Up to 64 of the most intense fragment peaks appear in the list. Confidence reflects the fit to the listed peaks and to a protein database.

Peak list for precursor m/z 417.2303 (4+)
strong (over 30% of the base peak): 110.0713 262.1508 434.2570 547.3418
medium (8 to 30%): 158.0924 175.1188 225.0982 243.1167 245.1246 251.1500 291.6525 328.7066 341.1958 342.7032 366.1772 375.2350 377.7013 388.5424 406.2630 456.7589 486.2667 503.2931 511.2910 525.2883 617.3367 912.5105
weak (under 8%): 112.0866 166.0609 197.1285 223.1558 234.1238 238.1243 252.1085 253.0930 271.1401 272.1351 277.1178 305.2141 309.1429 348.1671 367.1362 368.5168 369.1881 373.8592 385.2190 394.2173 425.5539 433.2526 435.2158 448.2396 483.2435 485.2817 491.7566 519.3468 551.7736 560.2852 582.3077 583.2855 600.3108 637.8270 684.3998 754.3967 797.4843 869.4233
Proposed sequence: [+304.2071]-ELHLDHNQISR
Match confidence: near certain, 99%
Calculated monoisotopic mass: 1664.8919 Da; Share of listed intensity explained: 83%; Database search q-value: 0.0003; Organism: Homo sapiens
Annotation:
mz,ion
110.0713,imm. H
434.2570,b1
262.1508,y2
547.3418,b2
375.2350,y3
456.7589,b5++
175.1188,y1
617.3367,y5
503.2931,y4
342.7032,b3++
251.1500,internal LH
912.5105,b5
377.7013,y6++
486.2667,y4-NH3
245.1246,y2-NH3
406.2630,a1
225.0982,internal DH-CO
366.1772,internal HLD
158.0924,y1-NH3
388.5424,b7+++
525.2883,b6++
223.1558,internal LH-CO
252.1085,internal HN
684.3998,b3
305.2141,whole tag
582.3077,b7++
754.3967,y6
560.2852,y9++
491.7566,y8++
253.0930,internal DH
600.3108,y5-NH3
869.4233,y7
483.2435,y8-NH3++
519.3468,a2
369.1881,y6-NH3++
112.0866,imm. R-NH3
435.2158,y7++
373.8592,y9+++
797.4843,b4
637.8270,b8-NH3++
367.1362,internal DHN
551.7736,y9-NH3++
485.2817,y4-H2O

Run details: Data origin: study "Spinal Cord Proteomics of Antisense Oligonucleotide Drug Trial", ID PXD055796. This one is from Homo sapiens. Sample details: run type: fraction series; material: spinal cord tissue; extract: high-pH reversed-phase peptide fraction; fraction: 62. enzyme=trypsin. Acquired on Orbitrap Astral with HCD.